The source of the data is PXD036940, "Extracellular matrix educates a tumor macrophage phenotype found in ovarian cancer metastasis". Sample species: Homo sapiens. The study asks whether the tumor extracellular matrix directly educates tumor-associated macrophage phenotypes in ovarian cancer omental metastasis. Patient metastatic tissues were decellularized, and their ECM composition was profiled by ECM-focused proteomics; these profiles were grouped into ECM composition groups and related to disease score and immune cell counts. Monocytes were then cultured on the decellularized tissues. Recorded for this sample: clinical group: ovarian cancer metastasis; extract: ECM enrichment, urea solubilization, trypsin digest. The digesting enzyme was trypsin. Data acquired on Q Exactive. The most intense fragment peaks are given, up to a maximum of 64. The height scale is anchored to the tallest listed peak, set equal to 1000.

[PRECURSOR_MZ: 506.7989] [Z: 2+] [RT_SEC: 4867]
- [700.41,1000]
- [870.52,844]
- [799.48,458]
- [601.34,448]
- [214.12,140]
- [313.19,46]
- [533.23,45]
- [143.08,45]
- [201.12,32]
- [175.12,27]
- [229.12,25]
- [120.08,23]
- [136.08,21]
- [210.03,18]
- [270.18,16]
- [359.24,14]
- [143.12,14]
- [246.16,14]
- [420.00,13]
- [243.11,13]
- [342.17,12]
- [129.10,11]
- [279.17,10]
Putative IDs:
1) (carb)-VAVVNQIAR 80%
Peak annotations:
b1 143.08
y1 175.12
b2 214.12
int(NQ) 243.11
y2 246.16
int(AVV) 270.18
b3 313.19
y3 359.24
y5 601.34
y6 700.41
y7 799.48
y8 870.52